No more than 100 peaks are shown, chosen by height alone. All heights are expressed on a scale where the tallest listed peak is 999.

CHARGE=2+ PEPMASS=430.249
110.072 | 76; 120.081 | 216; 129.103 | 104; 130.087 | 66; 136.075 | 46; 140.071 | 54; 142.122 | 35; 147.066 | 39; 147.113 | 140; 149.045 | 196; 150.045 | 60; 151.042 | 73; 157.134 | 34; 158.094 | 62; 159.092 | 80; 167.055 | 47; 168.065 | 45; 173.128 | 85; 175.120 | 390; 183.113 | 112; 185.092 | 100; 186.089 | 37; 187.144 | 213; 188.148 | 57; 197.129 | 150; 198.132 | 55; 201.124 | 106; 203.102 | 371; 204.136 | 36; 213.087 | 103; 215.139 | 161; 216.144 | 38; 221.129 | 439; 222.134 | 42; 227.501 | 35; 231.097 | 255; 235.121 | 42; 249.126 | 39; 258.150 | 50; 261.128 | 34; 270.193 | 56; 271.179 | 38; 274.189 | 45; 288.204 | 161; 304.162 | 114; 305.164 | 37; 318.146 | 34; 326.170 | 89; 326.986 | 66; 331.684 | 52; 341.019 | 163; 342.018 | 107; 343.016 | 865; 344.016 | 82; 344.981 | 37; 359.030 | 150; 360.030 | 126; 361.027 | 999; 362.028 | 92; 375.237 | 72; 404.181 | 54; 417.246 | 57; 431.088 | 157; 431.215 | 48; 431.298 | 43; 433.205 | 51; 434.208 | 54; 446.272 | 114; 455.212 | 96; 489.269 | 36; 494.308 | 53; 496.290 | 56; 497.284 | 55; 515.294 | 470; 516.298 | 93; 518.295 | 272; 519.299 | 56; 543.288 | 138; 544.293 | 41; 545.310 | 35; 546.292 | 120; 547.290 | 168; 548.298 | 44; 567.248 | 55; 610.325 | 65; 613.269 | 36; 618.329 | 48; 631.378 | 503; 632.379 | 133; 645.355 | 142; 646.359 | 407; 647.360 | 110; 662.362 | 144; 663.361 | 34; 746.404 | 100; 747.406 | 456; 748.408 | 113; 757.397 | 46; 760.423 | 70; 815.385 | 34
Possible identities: {"ITVLEER": "90%"}
Formula: C37H66N10O13; Theoretical neutral mass: 858.4811 Da; Bonds covered: 6 of 6; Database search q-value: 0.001
What each peak is:
158.094 → y1-NH3
175.120 → y1
187.144 → a2
188.148 → a2 13C
197.129 → b2-H2O
198.132 → b2-H2O 13C
215.139 → b2
216.144 → b2 13C
304.162 → y2
305.164 → y2 13C
433.205 → y3
546.292 → y4
645.355 → y5
746.404 → y6
Probably mixed in: TEITELR (2+, m/z 431.24): b2 231.097, y2 288.204, y3 417.246, y4 518.295, y5 631.378, y6 760.423

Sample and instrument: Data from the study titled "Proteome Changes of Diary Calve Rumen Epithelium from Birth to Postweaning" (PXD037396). Organism of origin: Bos taurus. Sample details: strain: Holstein; material: rumen epithelium. Enzymatic digestion was performed using trypsin. Instrument used: Q Exactive HF. Fragmentation used: HCD.